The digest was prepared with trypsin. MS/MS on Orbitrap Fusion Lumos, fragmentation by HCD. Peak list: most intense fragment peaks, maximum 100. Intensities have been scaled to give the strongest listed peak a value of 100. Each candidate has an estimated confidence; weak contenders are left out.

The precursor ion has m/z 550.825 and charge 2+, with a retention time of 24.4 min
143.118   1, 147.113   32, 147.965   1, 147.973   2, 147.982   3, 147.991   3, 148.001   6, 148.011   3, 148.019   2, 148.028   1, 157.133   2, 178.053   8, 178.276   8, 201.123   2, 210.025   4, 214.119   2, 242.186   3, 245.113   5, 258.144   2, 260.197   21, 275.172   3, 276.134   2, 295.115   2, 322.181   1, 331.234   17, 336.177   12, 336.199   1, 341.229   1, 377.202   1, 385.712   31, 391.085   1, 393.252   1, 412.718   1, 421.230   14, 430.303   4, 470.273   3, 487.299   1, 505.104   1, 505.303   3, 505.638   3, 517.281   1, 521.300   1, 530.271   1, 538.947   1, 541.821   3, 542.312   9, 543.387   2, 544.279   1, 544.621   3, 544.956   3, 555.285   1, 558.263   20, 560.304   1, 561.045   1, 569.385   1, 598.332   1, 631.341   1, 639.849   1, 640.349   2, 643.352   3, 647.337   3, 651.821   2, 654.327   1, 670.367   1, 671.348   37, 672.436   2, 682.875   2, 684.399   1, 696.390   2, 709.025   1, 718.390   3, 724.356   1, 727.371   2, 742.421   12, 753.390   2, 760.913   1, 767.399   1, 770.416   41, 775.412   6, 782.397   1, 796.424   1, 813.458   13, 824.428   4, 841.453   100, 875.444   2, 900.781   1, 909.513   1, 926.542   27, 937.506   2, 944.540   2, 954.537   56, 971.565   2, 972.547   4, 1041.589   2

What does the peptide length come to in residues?
Peptide length = 10 residues.

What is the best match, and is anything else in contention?
* RGTNEIVAIK - secure

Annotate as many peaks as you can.
147.113 is y1 | 242.186 is y2-H2O | 260.197 is y2 | 331.234 is y3 | 336.177 is b6++ | 377.202 is b7-NH3++ | 385.712 is b7++ | 412.718 is b8-NH3++ | 421.230 is b8++ | 430.303 is y4 | 530.271 is a5 | 541.821 is prec-H2O++ | 542.312 is prec-NH3++ | 543.387 is y5 | 558.263 is b5 | 643.352 is a6 | 654.327 is b6-NH3 | 671.348 is b6 | 742.421 is a7 | 753.390 is b7-NH3 | 770.416 is b7 | 813.458 is a8 | 824.428 is b8-NH3 | 841.453 is b8 | 926.542 is a9 | 937.506 is b9-NH3 | 944.540 is y9 | 954.537 is b9